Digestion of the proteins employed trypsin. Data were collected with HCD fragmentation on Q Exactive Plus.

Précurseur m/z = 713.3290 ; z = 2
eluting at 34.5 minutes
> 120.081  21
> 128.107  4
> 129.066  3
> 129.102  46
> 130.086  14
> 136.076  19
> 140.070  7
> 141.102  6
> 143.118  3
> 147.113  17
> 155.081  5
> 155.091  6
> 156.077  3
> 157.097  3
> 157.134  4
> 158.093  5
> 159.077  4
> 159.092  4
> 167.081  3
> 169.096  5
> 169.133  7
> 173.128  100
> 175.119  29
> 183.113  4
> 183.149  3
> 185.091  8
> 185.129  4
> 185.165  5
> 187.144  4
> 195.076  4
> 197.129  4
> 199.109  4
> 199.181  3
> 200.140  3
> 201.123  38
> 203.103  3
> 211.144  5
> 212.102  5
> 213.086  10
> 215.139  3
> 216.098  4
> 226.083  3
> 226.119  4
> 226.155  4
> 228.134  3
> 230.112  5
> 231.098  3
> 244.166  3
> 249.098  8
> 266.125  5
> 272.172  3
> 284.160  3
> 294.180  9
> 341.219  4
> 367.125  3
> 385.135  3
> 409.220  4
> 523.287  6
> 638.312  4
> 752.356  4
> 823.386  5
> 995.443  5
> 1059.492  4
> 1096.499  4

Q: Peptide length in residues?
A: Its length is 13 residues.

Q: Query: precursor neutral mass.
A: By the relation M = (m/z − 1.00728) × 2, M is 1424.643 Da.

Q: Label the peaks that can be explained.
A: 120.081 (immonium F) | 129.102 (y1-18) | 130.086 (y1-17) | 147.113 (y1) | 159.077 (internal-TG) | 173.128 (a2) | 183.113 (b2-18) | 201.123 (b2) | 203.103 (internal-ET-28) | 212.102 (internal-TQ-18) | 213.086 (internal-ET-18) | 230.112 (internal-TQ) | 231.098 (internal-ET) | 294.180 (y2) | 523.287 (y4) | 638.312 (y5) | 752.356 (y6) | 823.386 (y7) | 995.443 (y9) | 1096.499 (y10)

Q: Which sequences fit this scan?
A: SLETGDANDTQFK, 0.99

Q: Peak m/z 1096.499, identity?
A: m/z 1096.499 is identified as y10, representing the last 10 residues (TGDANDTQFK), charge 1+.

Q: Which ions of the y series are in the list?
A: y1, y2, y4, y5, y6, y7, y9 and y10.

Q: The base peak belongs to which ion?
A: m/z 173.128: a2, the first 2 residues (SL), charge 1+, minus CO.